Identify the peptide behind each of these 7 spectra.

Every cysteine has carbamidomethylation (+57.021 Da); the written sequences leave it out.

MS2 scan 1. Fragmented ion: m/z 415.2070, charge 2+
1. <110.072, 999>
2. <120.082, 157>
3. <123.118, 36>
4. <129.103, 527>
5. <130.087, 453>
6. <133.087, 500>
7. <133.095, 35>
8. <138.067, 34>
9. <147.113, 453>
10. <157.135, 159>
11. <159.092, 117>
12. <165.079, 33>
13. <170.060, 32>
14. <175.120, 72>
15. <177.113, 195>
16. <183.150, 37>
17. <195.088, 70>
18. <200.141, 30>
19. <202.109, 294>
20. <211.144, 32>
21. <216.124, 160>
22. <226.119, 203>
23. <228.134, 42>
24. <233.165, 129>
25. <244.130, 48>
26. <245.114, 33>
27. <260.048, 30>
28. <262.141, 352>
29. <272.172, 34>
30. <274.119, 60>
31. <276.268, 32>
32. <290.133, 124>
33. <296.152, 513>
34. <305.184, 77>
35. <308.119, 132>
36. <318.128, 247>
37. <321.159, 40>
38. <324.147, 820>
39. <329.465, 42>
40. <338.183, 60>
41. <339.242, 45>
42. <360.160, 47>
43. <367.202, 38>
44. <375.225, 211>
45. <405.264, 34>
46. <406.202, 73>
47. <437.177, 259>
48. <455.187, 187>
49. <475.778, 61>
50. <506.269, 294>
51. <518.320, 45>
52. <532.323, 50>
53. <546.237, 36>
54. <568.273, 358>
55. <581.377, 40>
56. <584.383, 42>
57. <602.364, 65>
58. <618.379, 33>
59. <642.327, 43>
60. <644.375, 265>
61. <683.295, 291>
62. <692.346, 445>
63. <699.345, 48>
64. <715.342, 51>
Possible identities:
1. HWMLDK (almost certain)
Formula: C38H56N10O9S
Precursor error: +5.1 ppm
Explained intensity: 66%
Measured neutral mass: 828.399 Da
What each peak is:
ion	m/z
y1	147.113
y2	262.141
y3	375.225
y4	506.269
y5	692.346
b2	324.147
b3	455.187
b4	568.273
b5	683.295
y1-18	129.103
y1-17	130.087
y2-18	244.130
y2-17	245.114
b3-18	437.177
a2	296.152
p-18^2+	406.202
int. WM-28	290.133
int. WM	318.128
int. MLD	360.160
int. WMLD	546.237
immonium H	110.072
immonium W	159.092

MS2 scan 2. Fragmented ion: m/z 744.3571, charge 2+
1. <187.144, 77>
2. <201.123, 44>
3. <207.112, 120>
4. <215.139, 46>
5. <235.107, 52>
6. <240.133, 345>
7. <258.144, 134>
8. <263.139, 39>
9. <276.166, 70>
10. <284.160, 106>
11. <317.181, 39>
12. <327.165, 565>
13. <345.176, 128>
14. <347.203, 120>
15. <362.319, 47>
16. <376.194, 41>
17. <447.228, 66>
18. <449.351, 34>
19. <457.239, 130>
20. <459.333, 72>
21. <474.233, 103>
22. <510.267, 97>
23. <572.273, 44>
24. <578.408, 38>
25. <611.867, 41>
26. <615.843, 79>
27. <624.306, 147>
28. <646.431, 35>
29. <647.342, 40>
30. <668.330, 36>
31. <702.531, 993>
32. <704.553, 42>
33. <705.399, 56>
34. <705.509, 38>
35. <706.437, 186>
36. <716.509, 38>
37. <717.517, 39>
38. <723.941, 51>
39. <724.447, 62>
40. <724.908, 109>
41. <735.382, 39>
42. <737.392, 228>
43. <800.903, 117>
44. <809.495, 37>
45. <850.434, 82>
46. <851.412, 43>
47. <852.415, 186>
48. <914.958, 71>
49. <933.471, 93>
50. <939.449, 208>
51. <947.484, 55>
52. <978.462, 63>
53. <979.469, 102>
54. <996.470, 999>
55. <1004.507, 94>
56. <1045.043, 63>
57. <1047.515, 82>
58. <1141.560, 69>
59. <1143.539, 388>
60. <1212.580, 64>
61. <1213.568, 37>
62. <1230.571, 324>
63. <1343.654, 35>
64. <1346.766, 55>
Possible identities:
1. [Carbamyl]-TLSFGSDLNYATR (almost certain)
Formula: C64H98N18O23
Precursor error: -3.7 ppm
Explained intensity: 54%
Organism: Homo sapiens
Measured neutral mass: 1486.700 Da
What each peak is:
ion	m/z
y2	276.166
y3	347.203
y4	510.267
y5	624.306
y6	737.392
y7	852.415
y8	939.449
y9	996.470
y10	1143.539
y10^2+	572.273
y11	1230.571
y12	1343.654
b2	258.144
b3	345.176
b2-18	240.133
b3-18	327.165
b4-18	474.233
a3	317.181
int. LS	201.123
int. SF-28	207.112
int. SF	235.107

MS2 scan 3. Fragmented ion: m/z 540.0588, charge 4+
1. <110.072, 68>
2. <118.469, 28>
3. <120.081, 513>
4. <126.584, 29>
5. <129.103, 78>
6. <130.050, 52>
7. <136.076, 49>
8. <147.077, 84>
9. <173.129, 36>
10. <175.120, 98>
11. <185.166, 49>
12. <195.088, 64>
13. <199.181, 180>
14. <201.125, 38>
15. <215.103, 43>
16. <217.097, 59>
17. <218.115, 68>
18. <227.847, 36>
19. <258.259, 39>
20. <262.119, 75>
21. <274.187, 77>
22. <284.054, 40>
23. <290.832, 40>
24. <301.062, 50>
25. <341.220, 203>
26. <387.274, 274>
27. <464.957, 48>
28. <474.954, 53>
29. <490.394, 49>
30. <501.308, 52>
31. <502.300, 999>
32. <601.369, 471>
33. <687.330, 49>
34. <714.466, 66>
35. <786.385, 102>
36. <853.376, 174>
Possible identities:
1. HGLSYEVKPFLTALVDIVR (highly likely)
Formula: C101H161N25O27
Precursor error: +3.1 ppm
Explained intensity: 64%
Organism: Homo sapiens
Measured neutral mass: 2156.206 Da
What each peak is:
ion	m/z
y1	175.120
y2	274.187
y3	387.274
y4	502.300
y5	601.369
b2	195.088
b7	786.385
int. LS-28	173.129
int. LS	201.125
int. VD	215.103
immonium H	110.072
immonium F	120.081
immonium Y	136.076

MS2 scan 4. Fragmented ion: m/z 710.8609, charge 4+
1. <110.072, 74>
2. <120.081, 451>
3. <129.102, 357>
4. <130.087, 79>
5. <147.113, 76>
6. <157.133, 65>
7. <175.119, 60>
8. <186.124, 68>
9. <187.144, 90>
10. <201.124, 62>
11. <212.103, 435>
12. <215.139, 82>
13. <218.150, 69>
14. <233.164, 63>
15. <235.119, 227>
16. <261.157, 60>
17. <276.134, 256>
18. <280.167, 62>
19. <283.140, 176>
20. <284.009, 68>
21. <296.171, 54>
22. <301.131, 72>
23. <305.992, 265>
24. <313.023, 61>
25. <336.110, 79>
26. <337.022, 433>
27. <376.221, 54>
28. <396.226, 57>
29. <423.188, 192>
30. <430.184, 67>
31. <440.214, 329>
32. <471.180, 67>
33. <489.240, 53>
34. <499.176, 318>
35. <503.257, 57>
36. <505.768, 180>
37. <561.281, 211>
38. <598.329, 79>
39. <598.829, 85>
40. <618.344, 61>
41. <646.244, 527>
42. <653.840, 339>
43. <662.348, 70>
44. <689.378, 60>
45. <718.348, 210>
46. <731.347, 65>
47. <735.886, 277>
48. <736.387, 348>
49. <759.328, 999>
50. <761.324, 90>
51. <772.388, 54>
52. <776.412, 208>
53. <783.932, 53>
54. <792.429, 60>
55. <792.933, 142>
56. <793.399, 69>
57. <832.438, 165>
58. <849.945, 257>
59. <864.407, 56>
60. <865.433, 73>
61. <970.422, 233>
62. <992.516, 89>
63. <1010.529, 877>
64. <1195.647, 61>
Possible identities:
1. CPHYFLPNLDLFQGKPHSALESAAK (almost certain)
Formula: C130H194N34O36S
Precursor error: +1.0 ppm
Explained intensity: 44%
Organism: Homo sapiens
Measured neutral mass: 2839.414 Da
What each peak is:
ion	m/z
y1	147.113
y2	218.150
y4	376.221
y6	618.344
y7	689.378
y8	776.412
y10	1010.529
y10^2+	505.768
y12	1195.647
y12^2+	598.329
y13^2+	662.348
y14^2+	735.886
y15^2+	792.429
y16^2+	849.945
y1-18	129.102
y1-17	130.087
y2-17	201.124
y10-18	992.516
y13-17^2+	653.840
y15-17^2+	783.932
int. PNLD	440.214
int. HYFL	561.281
immonium H	110.072
immonium F	120.081
y12^2+ 13C	598.829
y14^2+ 13C	736.387

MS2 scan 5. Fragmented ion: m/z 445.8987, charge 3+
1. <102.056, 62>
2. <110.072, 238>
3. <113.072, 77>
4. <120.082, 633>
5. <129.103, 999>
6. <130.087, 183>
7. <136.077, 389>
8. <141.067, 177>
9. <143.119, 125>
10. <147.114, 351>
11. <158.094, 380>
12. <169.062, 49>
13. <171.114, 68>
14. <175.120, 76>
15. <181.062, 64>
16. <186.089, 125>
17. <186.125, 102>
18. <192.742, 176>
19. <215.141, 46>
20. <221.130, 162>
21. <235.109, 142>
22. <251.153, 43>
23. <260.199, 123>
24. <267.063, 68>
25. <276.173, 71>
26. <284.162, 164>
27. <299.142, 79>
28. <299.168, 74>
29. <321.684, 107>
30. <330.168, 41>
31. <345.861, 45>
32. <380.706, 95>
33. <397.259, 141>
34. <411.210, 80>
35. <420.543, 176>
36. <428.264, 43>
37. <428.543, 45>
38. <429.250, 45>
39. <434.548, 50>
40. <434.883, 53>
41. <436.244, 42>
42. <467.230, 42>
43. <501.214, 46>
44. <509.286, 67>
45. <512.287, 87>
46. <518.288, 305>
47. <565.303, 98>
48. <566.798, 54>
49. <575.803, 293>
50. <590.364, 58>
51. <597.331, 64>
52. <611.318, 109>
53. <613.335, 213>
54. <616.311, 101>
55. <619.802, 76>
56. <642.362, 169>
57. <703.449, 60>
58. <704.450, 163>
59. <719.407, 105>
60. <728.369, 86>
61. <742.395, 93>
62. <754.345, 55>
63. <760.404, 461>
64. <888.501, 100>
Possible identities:
1. NAN[Deamidated]FKFTDHLK (almost certain)
Formula: C61H90N16O18
Precursor error: +9.2 ppm
Explained intensity: 59%
Organism: Homo sapiens
Measured neutral mass: 1334.674 Da
What each peak is:
ion	m/z
y1	147.114
y2	260.199
y3	397.259
y4	512.287
y5	613.335
y6	760.404
y6^2+	380.706
y7	888.501
y8^2+	518.288
y8^3+	345.861
y9^2+	575.803
y10^2+	611.318
b2	186.089
y1-18	129.103
y1-17	130.087
y6-18	742.395
y7-17^2+	436.244
y8-18^2+	509.286
y9-18^2+	566.798
b2-17	169.062
a2	158.094
int. HL	251.153
int. FK	276.173
int. TDHL	467.230
int. FTDH	501.214
immonium H	110.072
immonium F	120.082

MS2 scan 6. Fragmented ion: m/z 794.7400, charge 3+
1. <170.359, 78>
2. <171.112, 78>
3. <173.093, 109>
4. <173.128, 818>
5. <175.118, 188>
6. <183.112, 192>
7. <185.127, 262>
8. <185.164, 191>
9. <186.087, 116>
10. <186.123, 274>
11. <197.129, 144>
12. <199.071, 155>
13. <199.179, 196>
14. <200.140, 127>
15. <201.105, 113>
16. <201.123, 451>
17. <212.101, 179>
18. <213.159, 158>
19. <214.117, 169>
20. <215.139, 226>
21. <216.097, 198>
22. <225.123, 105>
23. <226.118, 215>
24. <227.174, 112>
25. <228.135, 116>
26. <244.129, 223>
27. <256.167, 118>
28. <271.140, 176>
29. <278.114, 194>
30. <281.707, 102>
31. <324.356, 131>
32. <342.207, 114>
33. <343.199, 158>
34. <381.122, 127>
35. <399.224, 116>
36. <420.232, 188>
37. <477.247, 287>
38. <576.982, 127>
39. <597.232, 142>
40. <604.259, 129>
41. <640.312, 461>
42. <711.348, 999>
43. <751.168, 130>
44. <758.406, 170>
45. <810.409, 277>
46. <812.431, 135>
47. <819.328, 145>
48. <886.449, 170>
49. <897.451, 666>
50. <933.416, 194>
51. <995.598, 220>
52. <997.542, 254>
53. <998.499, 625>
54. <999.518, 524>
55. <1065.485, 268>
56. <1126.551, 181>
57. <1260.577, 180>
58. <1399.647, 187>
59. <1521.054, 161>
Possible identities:
1. DKVLTAEELNAAQTSVAYGCIK picked at isotope +1 (highly likely)
Formula: C102H169N27O36S
Explained intensity: 40%
Organism: Homo sapiens
Measured neutral mass: 2381.198 Da (M+1 peak)
What each peak is:
ion	m/z
y3	420.232
y4	477.247
y5	640.312
y6	711.348
y7	810.409
y8	897.451
y9	998.499
y10	1126.551
b2	244.129
b3	343.199
b8	886.449
b9	999.518
b2-18	226.118
int. AAQ	271.140
int. YGC	381.122

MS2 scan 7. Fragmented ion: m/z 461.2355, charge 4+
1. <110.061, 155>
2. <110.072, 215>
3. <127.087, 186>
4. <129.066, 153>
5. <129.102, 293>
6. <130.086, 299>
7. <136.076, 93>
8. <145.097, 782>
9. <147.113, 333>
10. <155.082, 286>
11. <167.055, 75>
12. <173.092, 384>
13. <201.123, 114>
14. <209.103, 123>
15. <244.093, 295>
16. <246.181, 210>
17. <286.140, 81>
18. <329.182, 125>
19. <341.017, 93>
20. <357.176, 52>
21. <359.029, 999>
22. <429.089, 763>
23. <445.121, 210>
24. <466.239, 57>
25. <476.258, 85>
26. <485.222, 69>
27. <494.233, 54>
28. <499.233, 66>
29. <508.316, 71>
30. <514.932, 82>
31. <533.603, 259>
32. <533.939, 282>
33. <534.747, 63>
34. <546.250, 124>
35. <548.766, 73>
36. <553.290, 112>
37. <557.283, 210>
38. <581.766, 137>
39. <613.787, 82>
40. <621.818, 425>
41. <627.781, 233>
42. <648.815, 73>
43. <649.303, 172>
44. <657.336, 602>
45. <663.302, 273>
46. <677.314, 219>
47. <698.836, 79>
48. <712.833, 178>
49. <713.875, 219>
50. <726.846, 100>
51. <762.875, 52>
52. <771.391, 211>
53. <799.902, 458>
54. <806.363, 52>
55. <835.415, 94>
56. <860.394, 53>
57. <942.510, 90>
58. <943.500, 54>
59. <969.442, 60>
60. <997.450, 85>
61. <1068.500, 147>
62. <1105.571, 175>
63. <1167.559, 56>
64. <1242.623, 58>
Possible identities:
1. ATAGDIAHYYRDYVVK (almost certain)
Formula: C84H124N22O25
Precursor error: +1.1 ppm
Explained intensity: 57%
Organism: Homo sapiens
Measured neutral mass: 1840.913 Da
What each peak is:
ion	m/z
y1	147.113
y2	246.181
y4	508.316
y7	942.510
y8	1105.571
y8^2+	553.290
y9	1242.623
y9^2+	621.818
y10^2+	657.336
y11^2+	713.875
y11^3+	476.258
y12^2+	771.391
y13^2+	799.902
y13^3+	533.603
y14^2+	835.415
y14^3+	557.283
b2	173.092
y1-18	129.102
y1-17	130.086
y12-17^2+	762.875
b2-18	155.082
a2	145.097
int. AG	129.066
int. AH	209.103
int. AGD	244.093
int. GDI	286.140
int. AGDI	357.176
immonium H	110.072
immonium Y	136.076
y13^3+ 13C	533.939

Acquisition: Species sampled: Homo sapiens. Proteins were cut into peptides with trypsin. The fragmentation method was HCD.